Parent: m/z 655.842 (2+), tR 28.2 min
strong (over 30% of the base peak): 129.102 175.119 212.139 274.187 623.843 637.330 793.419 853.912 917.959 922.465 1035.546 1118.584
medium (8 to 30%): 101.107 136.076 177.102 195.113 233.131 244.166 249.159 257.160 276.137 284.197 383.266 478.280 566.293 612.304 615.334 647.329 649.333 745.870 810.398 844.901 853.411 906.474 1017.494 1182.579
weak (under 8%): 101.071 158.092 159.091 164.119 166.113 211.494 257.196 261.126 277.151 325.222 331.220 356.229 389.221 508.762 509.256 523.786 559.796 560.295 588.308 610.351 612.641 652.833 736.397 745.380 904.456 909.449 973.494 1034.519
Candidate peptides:
1. KM(+15.99)IEGVAYEVR 99%
PTMs: oxidation on M2
Bonds covered: 9 of 10
Source protein: Myosin-binding protein C, slow-type (Mybpc1, A0A571BEN1)
Order not shown by the fragments: Y8-E9
What each peak is: [(175.119, "y1"), (274.187, "y2"), (566.293, "y4"), (637.330, "y5"), (736.397, "y6"), (793.419, "y7"), (922.465, "y8"), (1035.546, "y9"), (1182.579, "y10"), (276.137, "b2"), (389.221, "b3"), (158.092, "y1-NH3"), (257.160, "y2-NH3"), (904.456, "y8-H2O"), (1118.584, "y10-CH4SO"), (212.139, "b2-CH4SO"), (325.222, "b3-CH4SO"), (973.494, "b9-CH4SO"), (101.107, "a1"), (623.843, "precursor-CH4SO++"), (647.329, "precursor-NH3++"), (136.076, "Imm-Y")]

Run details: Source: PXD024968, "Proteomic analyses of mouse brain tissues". The sample analysed here came from Mus musculus. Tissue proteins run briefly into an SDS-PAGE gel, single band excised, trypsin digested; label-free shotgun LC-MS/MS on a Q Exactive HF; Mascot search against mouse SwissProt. Protein cleavage by trypsin. Instrument = Q Exactive HF; fragmentation = HCD.